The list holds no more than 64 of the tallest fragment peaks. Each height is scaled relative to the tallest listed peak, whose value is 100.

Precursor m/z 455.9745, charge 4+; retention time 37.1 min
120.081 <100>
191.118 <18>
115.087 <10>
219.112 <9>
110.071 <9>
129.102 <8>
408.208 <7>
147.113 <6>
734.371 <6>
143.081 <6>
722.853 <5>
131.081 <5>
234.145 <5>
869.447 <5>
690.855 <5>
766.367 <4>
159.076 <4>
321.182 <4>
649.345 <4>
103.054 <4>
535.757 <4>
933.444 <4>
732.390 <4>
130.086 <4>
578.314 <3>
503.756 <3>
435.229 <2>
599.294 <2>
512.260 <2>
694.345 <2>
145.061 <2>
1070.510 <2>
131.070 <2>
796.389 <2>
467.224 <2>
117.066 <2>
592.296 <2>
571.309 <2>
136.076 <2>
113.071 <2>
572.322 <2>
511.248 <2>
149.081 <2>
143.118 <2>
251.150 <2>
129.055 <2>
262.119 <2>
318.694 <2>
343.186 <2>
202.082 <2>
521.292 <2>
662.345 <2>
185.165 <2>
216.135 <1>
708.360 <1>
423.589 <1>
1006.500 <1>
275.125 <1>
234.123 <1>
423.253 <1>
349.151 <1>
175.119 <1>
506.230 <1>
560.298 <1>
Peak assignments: 110.07: imm. H, 115.09: int(AA-CO), 117.07: int(SG-CO), 120.08: imm. F, 129.10: y1-H2O, 130.09: y1-NH3, 131.08: int(AS-CO), 143.08: int(AA), 145.06: int(SG), 147.11: y1, 159.08: int(AS), 191.12: a2, 202.08: int(SGG), 216.14: y2-H2O, 219.11: b2, 234.15: y2, 251.15: int(LH), 262.12: int(GGF), 275.13: int(HH), 349.15: int(SGGF), 408.21: y4, 435.23: y9-CH4SO++, 467.22: y9++, 503.76: y10-CH4SO++, 511.25: y15+++, 521.29: y5, 535.76: y10++, 560.30: y6-H2O, 578.31: y6, 592.30: y11++, 649.35: y7, 662.35: y13-CH4SO++, 690.86: y14-CH4SO++, 694.35: y13++, 722.85: y14++, 732.39: y8-CH4SO, 734.37: y15-CH4SO++, 766.37: y15++, 796.39: y8, 869.45: y9-CH4SO, 933.44: y9, 1006.50: y10-CH4SO, 1070.51: y10
Rank 1: FAASGGFLHHM[Oxidation]AGLSSSK (confident)
Mods: oxidation on M11 | Monoisotopic mass: 1819.8676 Da | Precursor mass error: +0.7 ppm | Cleavages seen: 14 of 17 | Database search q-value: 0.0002 | Protein: Polymerase delta-interacting protein 3 (POLDIP3, Q9BY77) | Observed mass: 1819.869 Da | Order not shown by the fragments: F1-A2, G6-F7

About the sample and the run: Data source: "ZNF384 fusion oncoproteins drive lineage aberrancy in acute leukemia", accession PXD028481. The origin of the sample is Homo sapiens. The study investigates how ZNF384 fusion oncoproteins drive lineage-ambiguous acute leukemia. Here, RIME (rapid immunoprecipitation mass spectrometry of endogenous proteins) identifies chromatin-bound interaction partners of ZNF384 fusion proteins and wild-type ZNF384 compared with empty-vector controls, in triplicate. Recorded for this sample: extract: RIME chromatin immunoprecipitation. Proteolysis: trypsin. The instrument in this experiment was Q Exactive; ions were fragmented by HCD.